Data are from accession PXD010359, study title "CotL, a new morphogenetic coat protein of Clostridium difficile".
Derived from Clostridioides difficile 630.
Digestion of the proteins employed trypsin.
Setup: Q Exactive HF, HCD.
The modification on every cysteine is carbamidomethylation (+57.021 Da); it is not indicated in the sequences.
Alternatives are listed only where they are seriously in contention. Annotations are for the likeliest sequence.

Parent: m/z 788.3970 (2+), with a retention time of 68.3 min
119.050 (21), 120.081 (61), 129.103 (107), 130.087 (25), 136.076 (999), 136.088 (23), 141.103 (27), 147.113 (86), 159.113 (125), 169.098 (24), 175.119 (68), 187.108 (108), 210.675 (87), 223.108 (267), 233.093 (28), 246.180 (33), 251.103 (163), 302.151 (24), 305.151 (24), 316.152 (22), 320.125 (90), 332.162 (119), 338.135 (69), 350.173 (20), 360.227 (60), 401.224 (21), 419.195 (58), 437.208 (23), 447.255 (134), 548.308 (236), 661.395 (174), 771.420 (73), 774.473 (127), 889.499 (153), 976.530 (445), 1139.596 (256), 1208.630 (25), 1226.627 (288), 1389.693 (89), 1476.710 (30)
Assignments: 147.113 y(1), 246.180 y(2), 360.227 y(3), 447.255 y(4), 548.308 y(5), 661.395 y(6), 774.473 y(7), 889.499 y(8), 976.530 y(9), 1139.596 y(10), 1226.627 y(11), 1389.693 y(12), 1476.710 y(13), 187.108 b(2), 350.173 b(3), 437.208 b(4), 129.103 y(1)-H2O, 130.087 y(1)-NH3, 1208.630 y(11)-H2O, 169.098 b(2)-H2O, 332.162 b(3)-H2O, 419.195 b(4)-H2O, 159.113 a(2), 223.108 internal SY-CO, 233.093 internal SY-H2O, 251.103 internal SY, 316.152 internal SDL, 320.125 internal SYS-H2O, 338.135 internal SYS, 136.076 imm. Y
Proposed peptide: VSYSYSDLLTSNVK - almost certain
Modifications: none; Chemical formula: C70H110N16O25; Calculated monoisotopic mass: 1574.7828 Da; Precursor mass error: -2.1 ppm; Share of listed intensity explained: 91%; Backbone bonds with an ion: 13 of 13; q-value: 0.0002; Protein's organism: Clostridioides difficile; Order not shown by the fragments: none